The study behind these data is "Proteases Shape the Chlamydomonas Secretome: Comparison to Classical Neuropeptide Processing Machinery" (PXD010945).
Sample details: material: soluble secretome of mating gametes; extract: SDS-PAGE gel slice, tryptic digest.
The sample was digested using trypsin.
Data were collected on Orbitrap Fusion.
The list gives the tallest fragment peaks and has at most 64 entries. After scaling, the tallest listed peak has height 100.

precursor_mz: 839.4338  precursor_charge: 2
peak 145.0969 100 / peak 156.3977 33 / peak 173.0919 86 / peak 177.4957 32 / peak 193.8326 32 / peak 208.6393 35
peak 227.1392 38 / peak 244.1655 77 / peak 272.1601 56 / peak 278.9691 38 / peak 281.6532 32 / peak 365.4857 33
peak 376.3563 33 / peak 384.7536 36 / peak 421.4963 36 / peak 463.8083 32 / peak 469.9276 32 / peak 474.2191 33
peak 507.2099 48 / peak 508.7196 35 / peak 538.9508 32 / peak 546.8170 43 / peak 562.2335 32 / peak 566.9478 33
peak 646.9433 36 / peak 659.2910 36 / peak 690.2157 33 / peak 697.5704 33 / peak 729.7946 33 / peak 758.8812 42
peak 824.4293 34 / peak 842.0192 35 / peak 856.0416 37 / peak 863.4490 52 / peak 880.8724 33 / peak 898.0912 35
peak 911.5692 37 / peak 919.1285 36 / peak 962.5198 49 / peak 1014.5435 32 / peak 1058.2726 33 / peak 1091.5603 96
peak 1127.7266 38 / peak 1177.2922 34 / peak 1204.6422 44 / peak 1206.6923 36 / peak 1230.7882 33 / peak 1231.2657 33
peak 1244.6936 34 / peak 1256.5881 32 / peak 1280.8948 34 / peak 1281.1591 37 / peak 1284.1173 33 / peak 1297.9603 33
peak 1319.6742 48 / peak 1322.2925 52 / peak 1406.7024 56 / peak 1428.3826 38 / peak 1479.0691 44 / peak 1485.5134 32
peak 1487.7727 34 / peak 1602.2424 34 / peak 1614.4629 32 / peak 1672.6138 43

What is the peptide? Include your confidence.
TAVSDIEVDYIDIPK
How sure: 99%
Also possible: n/a

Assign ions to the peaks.
| m/z | ion |
|---|---|
| 244.1655 | y2 |
| 863.4490 | y7 |
| 962.5198 | y8 |
| 1091.5603 | y9 |
| 1204.6422 | y10 |
| 1319.6742 | y11 |
| 1406.7024 | y12 |
| 173.0919 | b2 |
| 272.1601 | b3 |
| 474.2191 | b5 |
| 227.1392 | y2-NH3 |
| 1487.7727 | y13-H2O |
| 145.0969 | a2 |
| 507.2099 | int. EVDY |